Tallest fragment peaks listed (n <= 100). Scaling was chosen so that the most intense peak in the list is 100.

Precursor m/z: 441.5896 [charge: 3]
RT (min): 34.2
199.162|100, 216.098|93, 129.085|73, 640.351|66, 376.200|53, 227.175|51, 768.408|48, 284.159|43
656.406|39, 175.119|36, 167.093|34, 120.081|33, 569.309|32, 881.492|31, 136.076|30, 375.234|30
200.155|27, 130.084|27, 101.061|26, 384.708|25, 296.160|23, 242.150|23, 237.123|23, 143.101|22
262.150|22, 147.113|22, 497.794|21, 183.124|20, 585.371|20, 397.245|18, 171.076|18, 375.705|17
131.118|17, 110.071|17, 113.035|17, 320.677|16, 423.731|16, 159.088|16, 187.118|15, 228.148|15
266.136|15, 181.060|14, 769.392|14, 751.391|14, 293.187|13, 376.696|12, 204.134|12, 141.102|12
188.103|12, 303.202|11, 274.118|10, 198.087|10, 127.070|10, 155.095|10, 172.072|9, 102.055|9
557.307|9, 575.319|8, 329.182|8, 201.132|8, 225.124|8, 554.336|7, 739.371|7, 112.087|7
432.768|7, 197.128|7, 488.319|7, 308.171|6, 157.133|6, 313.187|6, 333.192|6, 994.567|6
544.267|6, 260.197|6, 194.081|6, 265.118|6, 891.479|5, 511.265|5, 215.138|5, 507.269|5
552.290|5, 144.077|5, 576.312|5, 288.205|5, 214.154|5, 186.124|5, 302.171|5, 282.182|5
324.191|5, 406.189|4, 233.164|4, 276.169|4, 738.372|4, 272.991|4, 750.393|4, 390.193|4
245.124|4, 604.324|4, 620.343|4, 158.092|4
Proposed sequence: TNLLLQAH[Carbamidomethyl]LSR
Confidence: high, 90%
Modified residues: carbamidomethylation on H8
Formula: C57H99N19O17
Monoisotopic mass: 1321.7466 Da
Precursor error: +0.3 ppm
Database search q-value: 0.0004
Observed mass: 1321.747 Da
Order not fixed by the main ion series: T1-N2
Assignments: 175.119 y(1), 262.150 y(2), 375.234 y(3), 569.309 y(4), 640.351 y(5), 320.677 y(5)(2+), 768.408 y(6), 384.708 y(6)(2+), 881.492 y(7), 994.567 y(8), 497.794 y(8)(2+), 554.336 y(9)(2+), 216.098 b(2), 329.182 b(3), 158.092 y(1)-NH3, 245.124 y(2)-NH3, 552.290 y(4)-NH3, 750.393 y(6)-H2O, 751.391 y(6)-NH3, 375.705 y(6)-H2O(2+), 376.200 y(6)-NH3(2+), 198.087 b(2)-H2O, 188.103 a(2), 313.187 LQA internal, 507.269 LQAH[Carbamidomethyl] internal, 110.071 H immonium, 112.087 R-NH3 immonium

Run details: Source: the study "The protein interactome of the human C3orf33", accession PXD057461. The material is from Homo sapiens. The sample: strain: U2OS; material: cells; genotype: stable expression of 3xFlag-tagged C3orf33; treatment: anti-Flag affinity purification; medium: DMEM high glucose with 10% FBS; extract: anti-Flag bead eluate (3xFlag peptide competition). Protease for the digest: trypsin. Mass spectrometer used: Q Exactive.